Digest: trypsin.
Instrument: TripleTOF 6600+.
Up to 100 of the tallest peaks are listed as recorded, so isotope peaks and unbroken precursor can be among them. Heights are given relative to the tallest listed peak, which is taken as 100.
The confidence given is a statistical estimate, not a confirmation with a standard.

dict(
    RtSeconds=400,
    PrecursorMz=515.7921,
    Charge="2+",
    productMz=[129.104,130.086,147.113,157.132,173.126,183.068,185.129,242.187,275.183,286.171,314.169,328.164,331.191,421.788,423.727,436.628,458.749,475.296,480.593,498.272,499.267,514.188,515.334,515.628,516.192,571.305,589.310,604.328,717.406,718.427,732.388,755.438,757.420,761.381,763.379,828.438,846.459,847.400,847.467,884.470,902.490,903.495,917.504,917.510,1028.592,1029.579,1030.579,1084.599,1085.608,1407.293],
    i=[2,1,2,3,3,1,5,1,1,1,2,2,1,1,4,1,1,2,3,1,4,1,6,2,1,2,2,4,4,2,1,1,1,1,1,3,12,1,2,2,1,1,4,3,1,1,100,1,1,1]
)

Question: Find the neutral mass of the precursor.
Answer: 1029.570 Da. Working: subtract the proton mass 1.00728 from the m/z, then multiply by 2.

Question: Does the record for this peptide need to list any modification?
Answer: No, there is none to report.

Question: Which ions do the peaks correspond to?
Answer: 147.113 y1 +K, 475.296 y4 +KAE, 604.328 y5 +E, 717.406 y6 +L, 846.459 y7 +E, 423.727 y7(2+), 917.504 y8 +A, 185.129 b2 +LA, 314.169 b3 +E, 755.438 b7, 884.470 b8 +E, 130.086 y1-NH3, 828.438 y7-H2O, 157.132 a2, 286.171 a3, 1030.579 parent, 847.467 y7 iso1

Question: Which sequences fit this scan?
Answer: LAELEKAEK
Match confidence: very high
Could also be: -

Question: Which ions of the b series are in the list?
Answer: b2, b3, b7 and b8.